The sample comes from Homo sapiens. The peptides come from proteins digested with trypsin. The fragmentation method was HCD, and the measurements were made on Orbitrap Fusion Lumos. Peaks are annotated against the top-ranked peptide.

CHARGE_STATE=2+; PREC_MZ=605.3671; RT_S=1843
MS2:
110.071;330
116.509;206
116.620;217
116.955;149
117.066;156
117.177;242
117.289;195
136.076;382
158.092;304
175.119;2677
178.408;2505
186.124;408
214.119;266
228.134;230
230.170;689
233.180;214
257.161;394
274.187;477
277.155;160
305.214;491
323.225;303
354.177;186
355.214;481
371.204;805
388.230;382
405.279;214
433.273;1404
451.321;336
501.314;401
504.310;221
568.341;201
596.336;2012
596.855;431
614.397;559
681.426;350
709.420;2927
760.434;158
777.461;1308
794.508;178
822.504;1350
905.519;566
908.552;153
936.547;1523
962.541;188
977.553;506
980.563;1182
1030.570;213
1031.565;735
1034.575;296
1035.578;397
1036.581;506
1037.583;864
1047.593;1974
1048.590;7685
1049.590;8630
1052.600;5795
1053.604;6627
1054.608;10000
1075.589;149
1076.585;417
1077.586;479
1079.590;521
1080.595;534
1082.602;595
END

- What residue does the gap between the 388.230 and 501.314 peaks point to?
  A difference of 113.084 is observed; it matches leucine or isoleucine (L/I), residue mass 113.084.

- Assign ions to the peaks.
  y1 +R = 175.119; y2 +V = 274.187; y3 +N = 388.230; y4 +I = 501.314; y5 +L = 614.397; y6 +Y = 777.461; b1 +[+304.2071]-Q = 433.273; b2 +Y = 596.336; b3 +L = 709.420; b4 +I = 822.504; b5 +N = 936.547; y1-17 = 158.092; y2-17 = 257.161; y3-17 = 371.204; y6-17 = 760.434; a1 = 405.279; a2 = 568.341; a3 = 681.426; a4 = 794.508; a5 = 908.552; parent-17^2 = 596.855; immonium Y = 136.076; tag ion = 305.214

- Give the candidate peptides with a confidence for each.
  [+304.2071]-QYLINVR [near certain]